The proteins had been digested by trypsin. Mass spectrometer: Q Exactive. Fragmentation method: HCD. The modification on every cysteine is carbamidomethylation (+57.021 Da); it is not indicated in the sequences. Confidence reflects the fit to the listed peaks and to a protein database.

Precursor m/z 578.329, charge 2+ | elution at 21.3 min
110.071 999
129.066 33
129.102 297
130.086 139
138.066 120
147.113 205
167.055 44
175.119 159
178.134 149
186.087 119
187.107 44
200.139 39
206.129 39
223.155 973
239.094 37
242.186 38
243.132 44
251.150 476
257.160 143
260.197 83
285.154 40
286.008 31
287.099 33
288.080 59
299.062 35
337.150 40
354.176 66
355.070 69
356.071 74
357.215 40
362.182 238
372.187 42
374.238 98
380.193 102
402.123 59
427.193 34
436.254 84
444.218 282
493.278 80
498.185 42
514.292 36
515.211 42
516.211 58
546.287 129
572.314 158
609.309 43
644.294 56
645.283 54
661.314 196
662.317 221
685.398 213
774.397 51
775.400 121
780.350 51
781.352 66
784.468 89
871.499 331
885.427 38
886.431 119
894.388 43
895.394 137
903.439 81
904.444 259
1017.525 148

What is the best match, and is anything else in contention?
GAGVSVLKPGDR, confident

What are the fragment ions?
129.066: b2+ | 175.119: y1+ | 186.087: b3+ | 257.160: a4+ | 285.154: b4+ | 354.176: b5-H2O+ | 372.187: b5+ | 427.193: y4-NH3+ | 436.254: y8++ | 444.218: y4+ | 514.292: y10++ | 572.314: y5+ | 685.398: y6+ | 784.468: y7+ | 871.499: y8+